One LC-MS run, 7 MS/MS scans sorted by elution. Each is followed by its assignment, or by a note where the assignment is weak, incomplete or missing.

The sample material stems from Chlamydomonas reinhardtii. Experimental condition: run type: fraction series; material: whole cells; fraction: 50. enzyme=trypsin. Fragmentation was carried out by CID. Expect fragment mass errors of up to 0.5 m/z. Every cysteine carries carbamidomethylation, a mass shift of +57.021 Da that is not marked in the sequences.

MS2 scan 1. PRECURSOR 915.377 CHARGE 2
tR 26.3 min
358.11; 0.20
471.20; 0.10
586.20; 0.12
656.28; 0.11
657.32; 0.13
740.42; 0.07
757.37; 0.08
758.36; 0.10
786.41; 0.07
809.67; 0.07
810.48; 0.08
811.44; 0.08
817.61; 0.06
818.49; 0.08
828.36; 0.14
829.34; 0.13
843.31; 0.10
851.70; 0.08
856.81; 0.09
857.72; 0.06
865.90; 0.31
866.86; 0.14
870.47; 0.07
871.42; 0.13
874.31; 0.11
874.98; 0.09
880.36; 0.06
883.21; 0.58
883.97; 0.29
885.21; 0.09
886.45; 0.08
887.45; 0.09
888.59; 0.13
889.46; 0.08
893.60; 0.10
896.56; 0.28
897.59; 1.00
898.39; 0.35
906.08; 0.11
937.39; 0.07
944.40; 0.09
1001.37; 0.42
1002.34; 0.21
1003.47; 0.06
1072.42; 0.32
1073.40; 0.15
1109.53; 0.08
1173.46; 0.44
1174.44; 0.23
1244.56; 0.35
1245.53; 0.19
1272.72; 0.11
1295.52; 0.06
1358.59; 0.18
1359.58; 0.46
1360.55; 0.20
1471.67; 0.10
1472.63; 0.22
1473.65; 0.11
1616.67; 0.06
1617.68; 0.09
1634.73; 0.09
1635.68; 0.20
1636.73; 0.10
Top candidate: GHYLN[+0.9840]ATAGTCEEM[+15.9949]MK, 55%; else GHYLN[+0.9840]ATAGTCEEMM[+15.9949]K, 45%
The fragments leave the site open.
From protein: Ribulose bisphosphate carboxylase large chain (rbcL, P00877) | Species: Chlamydomonas reinhardtii
Assigned peaks, assuming the first: {"358.11": "b3", "471.20": "b4", "586.20": "b5", "657.32": "b6", "740.42": "b7-H2O", "758.36": "b7", "811.44": "b8-H2O", "818.49": "y14++", "843.31": "y6", "886.45": "b9", "944.40": "y7", "1001.37": "y8", "1002.34": "y8 isotope", "1072.42": "y9", "1073.40": "y9 isotope", "1173.46": "y10", "1174.44": "y10 isotope", "1244.56": "y11", "1245.53": "y11 isotope", "1359.58": "y12", "1360.55": "y12 isotope", "1472.63": "y13", "1473.65": "y13 isotope", "1617.68": "y14-H2O", "1635.68": "y14", "1636.73": "y14 isotope"}

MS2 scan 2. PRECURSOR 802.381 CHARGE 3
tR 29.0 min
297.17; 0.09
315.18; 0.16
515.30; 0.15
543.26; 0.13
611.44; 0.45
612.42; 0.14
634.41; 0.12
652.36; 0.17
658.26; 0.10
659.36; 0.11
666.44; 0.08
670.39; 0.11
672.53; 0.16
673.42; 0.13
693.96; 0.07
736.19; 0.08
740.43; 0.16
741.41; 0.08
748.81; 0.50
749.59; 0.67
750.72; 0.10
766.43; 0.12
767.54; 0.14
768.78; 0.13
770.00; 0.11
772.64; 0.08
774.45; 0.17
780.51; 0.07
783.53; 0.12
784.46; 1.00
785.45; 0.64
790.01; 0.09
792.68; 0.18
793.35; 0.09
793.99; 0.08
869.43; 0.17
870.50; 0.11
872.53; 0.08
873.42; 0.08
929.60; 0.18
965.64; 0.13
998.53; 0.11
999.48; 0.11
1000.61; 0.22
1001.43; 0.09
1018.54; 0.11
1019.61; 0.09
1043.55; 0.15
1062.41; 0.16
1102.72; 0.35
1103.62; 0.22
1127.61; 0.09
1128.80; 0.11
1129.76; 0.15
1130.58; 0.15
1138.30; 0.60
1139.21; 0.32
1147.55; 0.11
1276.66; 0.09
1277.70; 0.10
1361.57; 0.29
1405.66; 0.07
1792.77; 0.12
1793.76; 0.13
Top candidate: KAGFAALDEDEEEEEEPAKPAK isolated at M+2, 99%
PTMs: none | Matched intensity: 34% | From protein: Eukaryotic translation initiation factor 5B (CHLRE_02g078100v5, A0A2K3E0D8) | Species: Chlamydomonas reinhardtii
Assigned peaks: {"297.17": "y3-H2O", "315.18": "y3", "611.44": "y6", "612.42": "y6 isotope", "659.36": "b7", "740.43": "y7", "741.41": "y7 isotope", "774.45": "b8", "869.43": "y8", "870.50": "y8 isotope", "929.60": "y16++", "998.53": "y9", "1000.61": "y18++", "1018.54": "b10", "1019.61": "b10 isotope", "1102.72": "y20++", "1127.61": "y10", "1138.30": "y21++", "1147.55": "b11", "1276.66": "b12", "1405.66": "b13", "1792.77": "b16", "1793.76": "b16 isotope"}

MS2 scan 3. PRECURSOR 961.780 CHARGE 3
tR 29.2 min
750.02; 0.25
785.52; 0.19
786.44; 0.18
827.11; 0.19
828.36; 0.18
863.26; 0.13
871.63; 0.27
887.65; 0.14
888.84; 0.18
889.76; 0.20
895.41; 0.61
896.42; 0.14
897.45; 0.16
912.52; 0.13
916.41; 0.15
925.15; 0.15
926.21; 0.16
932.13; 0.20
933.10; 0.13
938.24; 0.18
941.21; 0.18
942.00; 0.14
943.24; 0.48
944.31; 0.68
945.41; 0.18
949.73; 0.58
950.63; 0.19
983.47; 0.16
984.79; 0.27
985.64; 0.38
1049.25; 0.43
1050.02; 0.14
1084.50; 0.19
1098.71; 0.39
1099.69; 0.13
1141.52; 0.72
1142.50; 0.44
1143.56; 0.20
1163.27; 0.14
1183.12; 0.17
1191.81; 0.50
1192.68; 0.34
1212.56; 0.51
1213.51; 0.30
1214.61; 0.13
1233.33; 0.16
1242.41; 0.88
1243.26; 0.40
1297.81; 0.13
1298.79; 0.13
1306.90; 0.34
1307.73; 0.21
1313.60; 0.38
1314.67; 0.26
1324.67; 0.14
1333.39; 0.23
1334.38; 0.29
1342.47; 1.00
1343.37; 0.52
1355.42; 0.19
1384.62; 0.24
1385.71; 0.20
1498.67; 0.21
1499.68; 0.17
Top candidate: AQAETGEVKGHYLNATAGTCEEMMKR isolated at M+1, 99%
PTMs: only the fixed ones | Matched intensity: 50% | From protein: Ribulose bisphosphate carboxylase large chain (rbcL, P00877) | Species: Chlamydomonas reinhardtii
Assigned peaks: {"750.02": "y13++ or b14++", "785.52": "b15++", "827.11": "b16-H2O++", "871.63": "b17++ or y23+++", "895.41": "y24+++", "897.45": "b9-NH3", "983.47": "y7", "1049.25": "y18++", "1084.50": "y8", "1098.71": "y19++", "1141.52": "y9", "1142.50": "y9 isotope", "1163.27": "y20++", "1191.81": "y21++", "1212.56": "y10", "1213.51": "y10 isotope", "1242.41": "y22++", "1306.90": "y23++", "1313.60": "y11", "1314.67": "y11 isotope", "1342.47": "y24++", "1384.62": "y12", "1385.71": "y12 isotope", "1498.67": "y13 or b14"}

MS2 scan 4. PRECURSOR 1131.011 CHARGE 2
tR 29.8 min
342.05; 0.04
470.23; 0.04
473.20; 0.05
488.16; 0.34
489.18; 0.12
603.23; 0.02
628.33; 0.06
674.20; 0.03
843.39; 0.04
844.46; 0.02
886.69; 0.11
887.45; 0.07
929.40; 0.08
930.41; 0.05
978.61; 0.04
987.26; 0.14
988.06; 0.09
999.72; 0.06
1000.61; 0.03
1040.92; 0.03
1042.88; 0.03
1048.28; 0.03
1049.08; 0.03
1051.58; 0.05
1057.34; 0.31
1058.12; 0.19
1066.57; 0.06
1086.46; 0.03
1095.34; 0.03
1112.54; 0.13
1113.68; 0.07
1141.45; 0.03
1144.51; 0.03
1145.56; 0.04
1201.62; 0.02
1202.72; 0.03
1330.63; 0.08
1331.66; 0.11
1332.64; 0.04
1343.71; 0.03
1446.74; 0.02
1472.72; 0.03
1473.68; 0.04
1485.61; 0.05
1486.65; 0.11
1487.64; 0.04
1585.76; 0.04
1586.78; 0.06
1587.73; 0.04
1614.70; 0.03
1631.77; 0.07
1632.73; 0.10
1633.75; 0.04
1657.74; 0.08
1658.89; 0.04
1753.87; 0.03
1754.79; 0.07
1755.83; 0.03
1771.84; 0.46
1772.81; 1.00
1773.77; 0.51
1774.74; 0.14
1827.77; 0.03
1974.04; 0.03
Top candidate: ASKPEDWDEREEIADPEDK isolated at M+2, 99%
PTMs: none | Matched intensity: 37% | From protein: Calreticulin (Q9STD3) | Species: Chlamydomonas reinhardtii
Assigned peaks: {"470.23": "y4-H2O", "488.16": "y4", "489.18": "y4 isotope", "603.23": "y5", "628.33": "b6", "674.20": "y6", "886.69": "b15++", "929.40": "b8", "930.41": "b8 isotope", "987.26": "y16++", "1057.34": "b18++", "1201.62": "y10", "1330.63": "y11", "1343.71": "b11", "1472.72": "b12", "1585.76": "b13", "1614.70": "y13-NH3", "1631.77": "y13", "1753.87": "b15-H2O", "1754.79": "b15-NH3", "1755.83": "b15-NH3 isotope", "1771.84": "b15"}

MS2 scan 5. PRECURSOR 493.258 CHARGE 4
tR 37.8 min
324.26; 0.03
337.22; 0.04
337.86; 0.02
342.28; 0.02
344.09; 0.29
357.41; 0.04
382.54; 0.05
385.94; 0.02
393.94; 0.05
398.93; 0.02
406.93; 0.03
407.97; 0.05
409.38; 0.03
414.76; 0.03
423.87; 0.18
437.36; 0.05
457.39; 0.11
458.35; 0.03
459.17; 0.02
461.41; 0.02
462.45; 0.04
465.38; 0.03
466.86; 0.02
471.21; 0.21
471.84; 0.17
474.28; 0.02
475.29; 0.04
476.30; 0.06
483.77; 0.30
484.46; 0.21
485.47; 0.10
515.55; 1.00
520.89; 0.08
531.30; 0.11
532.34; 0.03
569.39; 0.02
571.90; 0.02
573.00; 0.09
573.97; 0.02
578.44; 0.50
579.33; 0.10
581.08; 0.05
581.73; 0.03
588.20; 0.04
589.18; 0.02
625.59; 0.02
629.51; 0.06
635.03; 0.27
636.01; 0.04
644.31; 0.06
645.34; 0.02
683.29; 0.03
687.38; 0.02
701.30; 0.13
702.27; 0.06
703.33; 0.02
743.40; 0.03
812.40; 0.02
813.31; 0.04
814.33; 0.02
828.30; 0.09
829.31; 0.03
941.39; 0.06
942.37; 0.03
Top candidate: WHYTIIDAPGHRDFIK isolated at M+1, 85%
PTMs: none | Matched intensity: 24%
Assigned peaks: {"324.26": "b2", "423.87": "y11+++", "520.89": "y9++", "578.44": "y10++", "588.20": "b4", "589.18": "b4 isotope", "635.03": "y11++", "701.30": "b5", "702.27": "b5 isotope"}

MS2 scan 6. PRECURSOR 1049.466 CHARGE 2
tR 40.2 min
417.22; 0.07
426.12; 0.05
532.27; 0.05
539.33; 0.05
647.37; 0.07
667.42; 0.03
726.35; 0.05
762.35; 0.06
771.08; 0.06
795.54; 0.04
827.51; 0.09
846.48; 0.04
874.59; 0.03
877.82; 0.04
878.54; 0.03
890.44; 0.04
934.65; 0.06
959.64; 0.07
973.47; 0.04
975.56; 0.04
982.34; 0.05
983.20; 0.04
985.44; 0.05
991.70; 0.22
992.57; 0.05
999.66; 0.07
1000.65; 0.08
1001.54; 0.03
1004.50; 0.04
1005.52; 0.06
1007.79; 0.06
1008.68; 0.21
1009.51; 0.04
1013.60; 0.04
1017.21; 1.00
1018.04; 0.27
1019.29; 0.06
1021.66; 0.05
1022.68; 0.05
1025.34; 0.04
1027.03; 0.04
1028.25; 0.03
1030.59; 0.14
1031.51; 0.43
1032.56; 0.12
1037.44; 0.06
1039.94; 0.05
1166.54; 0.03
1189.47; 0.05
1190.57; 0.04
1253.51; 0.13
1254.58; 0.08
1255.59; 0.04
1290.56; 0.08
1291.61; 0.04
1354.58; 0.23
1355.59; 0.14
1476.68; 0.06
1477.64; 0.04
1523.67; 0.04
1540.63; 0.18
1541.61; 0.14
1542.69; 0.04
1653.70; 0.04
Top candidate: DNLTLWTSEM[+15.9949]QDDDKNR isolated at M+1, 99%
PTMs: oxidation on M10 | Matched intensity: 33% | From protein: 14-3-3-like protein (erb14, Q7X7A7) | Species: Chlamydomonas reinhardtii
Assigned peaks: {"417.22": "y3", "426.12": "b4-H2O", "532.27": "y4", "539.33": "b5-H2O", "647.37": "y5", "726.35": "b6-NH3", "762.35": "y6", "827.51": "y13++ or b7-NH3", "890.44": "y7", "991.70": "y16++", "1037.44": "y8", "1039.94": "parent-H2O++", "1166.54": "y9", "1189.47": "b10-H2O", "1253.51": "y10", "1254.58": "y10 isotope", "1354.58": "y11", "1355.59": "y11 isotope", "1523.67": "y12-NH3", "1540.63": "y12", "1541.61": "y12 isotope", "1653.70": "y13"}

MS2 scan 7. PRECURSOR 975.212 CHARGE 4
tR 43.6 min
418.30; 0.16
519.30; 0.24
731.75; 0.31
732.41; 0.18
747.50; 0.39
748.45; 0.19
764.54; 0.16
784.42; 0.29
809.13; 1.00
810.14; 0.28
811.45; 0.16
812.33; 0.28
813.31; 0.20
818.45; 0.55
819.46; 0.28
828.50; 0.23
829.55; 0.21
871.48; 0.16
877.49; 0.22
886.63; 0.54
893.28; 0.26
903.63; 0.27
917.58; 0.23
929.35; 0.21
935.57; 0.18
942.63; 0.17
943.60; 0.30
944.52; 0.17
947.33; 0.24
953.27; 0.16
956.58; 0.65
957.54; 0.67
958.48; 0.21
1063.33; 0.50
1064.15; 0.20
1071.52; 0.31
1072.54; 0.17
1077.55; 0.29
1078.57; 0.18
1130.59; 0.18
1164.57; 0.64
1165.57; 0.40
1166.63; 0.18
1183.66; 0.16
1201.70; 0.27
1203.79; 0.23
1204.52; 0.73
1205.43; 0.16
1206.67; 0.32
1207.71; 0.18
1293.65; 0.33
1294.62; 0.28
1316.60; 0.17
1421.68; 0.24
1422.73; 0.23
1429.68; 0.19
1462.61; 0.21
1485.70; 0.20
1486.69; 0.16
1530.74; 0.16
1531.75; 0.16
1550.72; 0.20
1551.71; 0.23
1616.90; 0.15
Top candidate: ASKPEDWDEREEIADPEDKKPEGWDDIPATIADK isolated at M+2, 60%
Assigned peaks: {"747.50": "y20+++", "764.54": "y14++", "809.13": "y22+++", "811.45": "y8-NH3", "828.50": "y8", "886.63": "b15++", "929.35": "b8", "943.60": "y9", "944.52": "y9 isotope", "1063.33": "y19++"}